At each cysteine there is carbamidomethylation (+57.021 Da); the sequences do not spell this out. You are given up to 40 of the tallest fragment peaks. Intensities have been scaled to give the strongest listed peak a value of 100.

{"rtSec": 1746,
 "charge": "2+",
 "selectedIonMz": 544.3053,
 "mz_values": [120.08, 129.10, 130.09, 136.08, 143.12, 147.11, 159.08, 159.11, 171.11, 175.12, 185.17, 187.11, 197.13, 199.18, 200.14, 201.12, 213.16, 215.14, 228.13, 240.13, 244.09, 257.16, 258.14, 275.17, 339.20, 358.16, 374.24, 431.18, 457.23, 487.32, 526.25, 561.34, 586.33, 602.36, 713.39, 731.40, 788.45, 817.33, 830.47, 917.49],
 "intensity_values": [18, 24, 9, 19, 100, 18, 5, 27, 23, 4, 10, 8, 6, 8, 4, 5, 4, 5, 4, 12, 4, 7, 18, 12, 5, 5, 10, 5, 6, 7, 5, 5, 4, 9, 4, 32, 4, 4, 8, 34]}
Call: GISVEDLVQK
Est. probability: 99%
Mods: none | Formula: C47H82N12O17 | Calculated mass: 1086.5921 Da | Matched intensity: 82% | Cleavages seen: 8 of 9 | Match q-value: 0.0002 | Observed mass: 1086.596 Da | Stretches of unproven order: G1-I2
Matched peaks: 129.10 (y1-H2O); 130.09 (y1-NH3); 143.12 (a2); 147.11 (y1); 159.11 (int SV-CO); 171.11 (b2); 185.17 (int LV-CO); 187.11 (int SV); 200.14 (int VQ-CO); 201.12 (int IS); 213.16 (int LV); 228.13 (int VQ); 240.13 (b3-H2O); 257.16 (y2-H2O); 258.14 (b3); 275.17 (y2); 339.20 (b4-H2O); 358.16 (int EDL); 374.24 (y3); 431.18 (int SVED); 457.23 (int VEDL); 487.32 (y4); 602.36 (y5); 713.39 (y6-H2O); 731.40 (y6); 830.47 (y7); 917.49 (y8)

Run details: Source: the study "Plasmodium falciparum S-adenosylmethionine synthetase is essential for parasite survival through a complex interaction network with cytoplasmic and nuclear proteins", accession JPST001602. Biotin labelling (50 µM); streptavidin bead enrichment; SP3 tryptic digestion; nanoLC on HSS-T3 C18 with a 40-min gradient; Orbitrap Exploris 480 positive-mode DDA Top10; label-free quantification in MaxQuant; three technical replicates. Sample conditions: organism: Plasmodium falciparum; strain: NF54; extract: streptavidin pull-down of biotinylated proteins; method: nanoLC-MS/MS Orbitrap Exploris 480 DDA positive mode. Digestion protease: trypsin. Fragmentation type: HCD.